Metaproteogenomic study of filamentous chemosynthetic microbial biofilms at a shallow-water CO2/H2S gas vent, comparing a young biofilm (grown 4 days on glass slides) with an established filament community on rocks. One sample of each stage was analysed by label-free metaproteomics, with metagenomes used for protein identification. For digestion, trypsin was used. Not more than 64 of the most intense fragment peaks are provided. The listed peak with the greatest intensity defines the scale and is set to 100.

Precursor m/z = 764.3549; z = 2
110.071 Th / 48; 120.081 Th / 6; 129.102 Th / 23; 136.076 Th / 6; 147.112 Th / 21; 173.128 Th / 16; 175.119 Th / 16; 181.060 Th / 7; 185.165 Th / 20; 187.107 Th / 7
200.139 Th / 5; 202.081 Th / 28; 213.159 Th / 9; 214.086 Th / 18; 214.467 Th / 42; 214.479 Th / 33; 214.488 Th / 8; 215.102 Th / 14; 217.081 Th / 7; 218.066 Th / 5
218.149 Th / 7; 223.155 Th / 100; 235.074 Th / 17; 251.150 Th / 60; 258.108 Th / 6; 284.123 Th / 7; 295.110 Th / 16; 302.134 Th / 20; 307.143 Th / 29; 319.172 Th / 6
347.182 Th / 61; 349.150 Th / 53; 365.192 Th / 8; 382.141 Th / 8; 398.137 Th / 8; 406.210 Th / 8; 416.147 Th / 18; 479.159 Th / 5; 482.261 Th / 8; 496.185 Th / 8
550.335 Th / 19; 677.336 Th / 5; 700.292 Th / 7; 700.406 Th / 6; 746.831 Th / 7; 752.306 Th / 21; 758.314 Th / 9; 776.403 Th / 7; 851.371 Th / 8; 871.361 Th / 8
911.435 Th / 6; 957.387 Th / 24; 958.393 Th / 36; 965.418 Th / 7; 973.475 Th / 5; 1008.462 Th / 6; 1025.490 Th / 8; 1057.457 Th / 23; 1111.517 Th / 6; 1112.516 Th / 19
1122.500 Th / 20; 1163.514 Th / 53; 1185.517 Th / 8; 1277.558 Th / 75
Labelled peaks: 110.07: imm. H, 129.10: y1-H2O, 147.11: y1, 187.11: internal DV-CO, 215.10: internal DV, 223.16: a2, 251.15: b2, 307.14: y2, 347.18: b3-H2O, 365.19: b3, 406.21: y3, 677.34: b6, 752.31: y6, 776.40: b7, 851.37: y7, 965.42: y8, 1122.50: b10, 1163.51: y10, 1277.56: y11
Assignment: HINPTNVC(+57.02)ADVC(+57.02)K (almost certain, 99%)
Formula: C62H102N20O21S2; Precursor mass error: -1.1 ppm; Explained intensity: 49%; Cleavages seen: 8 of 12; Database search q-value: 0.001; Precursor neutral mass: 1526.695 Da